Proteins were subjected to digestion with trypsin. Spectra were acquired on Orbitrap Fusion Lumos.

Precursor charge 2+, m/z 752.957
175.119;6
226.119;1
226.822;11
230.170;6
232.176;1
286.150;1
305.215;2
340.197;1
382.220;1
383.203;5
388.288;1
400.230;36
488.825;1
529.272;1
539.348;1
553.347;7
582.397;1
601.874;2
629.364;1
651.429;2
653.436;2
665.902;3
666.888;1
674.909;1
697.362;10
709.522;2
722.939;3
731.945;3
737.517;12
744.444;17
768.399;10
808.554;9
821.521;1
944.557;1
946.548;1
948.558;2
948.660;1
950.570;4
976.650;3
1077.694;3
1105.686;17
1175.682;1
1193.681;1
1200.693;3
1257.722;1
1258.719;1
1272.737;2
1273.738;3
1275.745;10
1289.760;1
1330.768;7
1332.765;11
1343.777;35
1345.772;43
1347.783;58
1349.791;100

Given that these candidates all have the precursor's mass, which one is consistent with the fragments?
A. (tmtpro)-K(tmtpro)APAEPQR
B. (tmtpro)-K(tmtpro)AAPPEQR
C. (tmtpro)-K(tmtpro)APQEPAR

Answer: A

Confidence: 0.99
Peaks accounted for:
mz,ion
400.230,y3
1105.686,b5
744.444,precursor-NH3++
737.517,b1
768.399,y7
697.362,y6
808.554,b2
553.347,b5++
175.119,y1
383.203,y3-NH3
976.650,b4
1077.694,a5
665.902,b7++
709.522,a1
305.215,whole tag
601.874,b6++
286.150,y2-NH3
382.220,y3-H2O
529.272,y4
488.825,b4++